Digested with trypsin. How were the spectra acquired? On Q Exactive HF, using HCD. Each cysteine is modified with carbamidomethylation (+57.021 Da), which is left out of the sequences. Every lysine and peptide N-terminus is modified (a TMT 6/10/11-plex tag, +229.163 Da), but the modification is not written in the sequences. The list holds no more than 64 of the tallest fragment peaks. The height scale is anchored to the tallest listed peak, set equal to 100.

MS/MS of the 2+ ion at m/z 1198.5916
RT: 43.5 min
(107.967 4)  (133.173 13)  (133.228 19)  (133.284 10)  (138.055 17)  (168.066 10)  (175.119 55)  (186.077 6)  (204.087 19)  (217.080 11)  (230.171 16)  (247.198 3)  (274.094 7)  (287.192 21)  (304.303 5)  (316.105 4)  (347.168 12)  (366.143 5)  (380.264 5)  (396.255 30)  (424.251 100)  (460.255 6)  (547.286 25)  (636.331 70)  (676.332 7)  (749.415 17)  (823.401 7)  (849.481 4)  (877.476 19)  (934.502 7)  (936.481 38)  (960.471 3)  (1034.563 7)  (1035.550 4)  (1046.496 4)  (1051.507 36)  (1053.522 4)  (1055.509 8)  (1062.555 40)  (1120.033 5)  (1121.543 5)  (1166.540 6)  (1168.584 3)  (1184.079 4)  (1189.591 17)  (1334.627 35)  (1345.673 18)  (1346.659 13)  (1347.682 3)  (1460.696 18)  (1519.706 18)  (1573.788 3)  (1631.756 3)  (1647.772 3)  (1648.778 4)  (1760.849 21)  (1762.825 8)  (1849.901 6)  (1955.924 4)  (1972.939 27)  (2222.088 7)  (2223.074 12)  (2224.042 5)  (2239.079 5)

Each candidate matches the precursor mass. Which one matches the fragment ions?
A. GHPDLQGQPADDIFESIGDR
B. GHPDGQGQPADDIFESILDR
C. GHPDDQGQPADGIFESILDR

A
Matched b and y ions per candidate: 27 for A, 8 for B and 9 for C.

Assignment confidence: very strong
Identified fragments: 175.119 y1, 347.168 y3, 460.255 y4, 547.286 y5, 676.332 y6, 823.401 y7, 936.481 y8, 1051.507 y9, 1166.540 y10, 1334.627 y12, 1519.706 y14, 1647.772 y15, 1760.849 y16, 1972.939 y18, 1055.509 y19++, 287.192 b1, 424.251 b2, 636.331 b4, 749.415 b5, 877.476 b6, 934.502 b7, 1062.555 b8, 1345.673 b11, 1460.696 b12, 1573.788 b13, 1849.901 b15, 2222.088 b19, 1955.924 y18-NH3, 1046.496 y19-H2O++, 396.255 a2, 849.481 a6, 1034.563 a8, 1189.591 precursor-H2O++, 217.080 int(ES), 230.171 whole tag, 1648.778 y15 iso1, 2223.074 b19 iso1